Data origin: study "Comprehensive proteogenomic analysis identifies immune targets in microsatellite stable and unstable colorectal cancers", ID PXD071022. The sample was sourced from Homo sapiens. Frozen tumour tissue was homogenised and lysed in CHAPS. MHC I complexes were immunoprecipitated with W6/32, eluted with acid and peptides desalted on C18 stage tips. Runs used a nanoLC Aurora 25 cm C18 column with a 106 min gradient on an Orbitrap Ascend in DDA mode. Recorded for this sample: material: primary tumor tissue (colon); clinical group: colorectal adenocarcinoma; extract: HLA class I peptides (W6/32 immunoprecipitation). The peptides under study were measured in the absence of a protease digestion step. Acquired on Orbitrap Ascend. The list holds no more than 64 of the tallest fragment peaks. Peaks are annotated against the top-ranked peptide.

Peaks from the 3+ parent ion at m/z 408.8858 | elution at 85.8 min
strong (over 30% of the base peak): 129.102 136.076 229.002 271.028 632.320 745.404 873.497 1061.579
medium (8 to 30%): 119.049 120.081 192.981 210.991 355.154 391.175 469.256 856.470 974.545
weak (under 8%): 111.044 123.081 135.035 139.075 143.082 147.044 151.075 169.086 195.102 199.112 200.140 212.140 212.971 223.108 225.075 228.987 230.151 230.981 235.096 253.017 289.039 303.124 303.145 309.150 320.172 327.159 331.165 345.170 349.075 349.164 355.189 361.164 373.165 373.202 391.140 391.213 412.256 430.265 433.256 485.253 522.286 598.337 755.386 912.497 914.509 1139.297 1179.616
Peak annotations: 120.081 is imm. F | 136.076 is imm. Y | 212.140 is internal-TK-H2O | 223.108 is a(2) | 230.151 is internal-TK | 320.172 is internal-YR | 373.202 is y(5)++ | 430.265 is internal-STKL | 433.256 is internal-LYR | 469.256 is y(3) | 522.286 is y(8)-H2O++ | 632.320 is y(4) | 745.404 is y(5) | 856.470 is y(6)-NH3 | 873.497 is y(6) | 912.497 is b(7) | 974.545 is y(7) | 1061.579 is y(8)
Possible sequences:
- YSTKLYRFF, probability 99%
Cleavages seen: 7 of 8
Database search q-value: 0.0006
Protein's organism: Homo sapiens
Observed mass: 1223.636 Da
Order taken from the database: none